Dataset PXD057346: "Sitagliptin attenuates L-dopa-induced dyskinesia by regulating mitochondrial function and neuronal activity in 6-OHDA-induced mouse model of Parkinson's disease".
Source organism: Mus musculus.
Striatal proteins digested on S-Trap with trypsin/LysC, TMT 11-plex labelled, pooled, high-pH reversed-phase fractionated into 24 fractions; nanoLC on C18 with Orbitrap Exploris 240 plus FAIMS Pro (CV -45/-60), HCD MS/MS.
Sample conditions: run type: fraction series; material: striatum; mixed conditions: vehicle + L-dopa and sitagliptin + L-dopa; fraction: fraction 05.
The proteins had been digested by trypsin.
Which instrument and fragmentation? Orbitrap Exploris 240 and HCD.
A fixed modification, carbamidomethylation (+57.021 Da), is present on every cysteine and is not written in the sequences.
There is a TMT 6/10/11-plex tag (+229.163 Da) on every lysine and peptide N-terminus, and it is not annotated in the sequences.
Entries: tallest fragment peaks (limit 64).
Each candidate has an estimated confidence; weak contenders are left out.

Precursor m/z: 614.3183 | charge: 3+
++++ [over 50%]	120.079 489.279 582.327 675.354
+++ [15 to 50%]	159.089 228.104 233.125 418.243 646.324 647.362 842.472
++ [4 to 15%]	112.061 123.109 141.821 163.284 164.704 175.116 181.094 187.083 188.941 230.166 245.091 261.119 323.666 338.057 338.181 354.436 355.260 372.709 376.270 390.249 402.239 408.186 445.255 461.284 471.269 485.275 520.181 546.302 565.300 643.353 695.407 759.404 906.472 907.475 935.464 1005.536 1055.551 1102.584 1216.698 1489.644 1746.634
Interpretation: STAWPYFLPM(ox)LNR
Confidence in the match: 99%
Could also be: -
PTMs: oxidation on M10
Elemental formula: C84[13C]4H130N19[15N]O21S
Mass error: -11.6 ppm
Explained intensity: 78%
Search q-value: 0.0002
Source protein: V-type proton ATPase subunit H (Atp6v1h, Q8BVE3)
Neutral mass: 1839.933 Da
Order not fixed by the main ion series: S1-T2, P5-Y6, P9-M10, L11-N12
Explained peaks: 175.116 y1 | 402.239 y3 | 646.324 y5 | 323.666 y5++ | 759.404 y6 | 906.472 y7 | 418.243 b2 | 489.279 b3 | 675.354 b4 | 935.464 b6 | 485.275 y4-CH4SO | 582.327 y5-CH4SO | 695.407 y6-CH4SO | 842.472 y7-CH4SO | 1005.536 y8-CH4SO | 1102.584 y9-CH4SO | 471.269 b3-H2O | 390.249 a2 | 461.284 a3 | 647.362 a4 | 907.475 a6 | 233.125 internal PY-CO | 245.091 internal PM(ox) | 261.119 internal PY | 408.186 internal PYF | 120.079 imm F | 159.089 imm W | 230.166 tag ion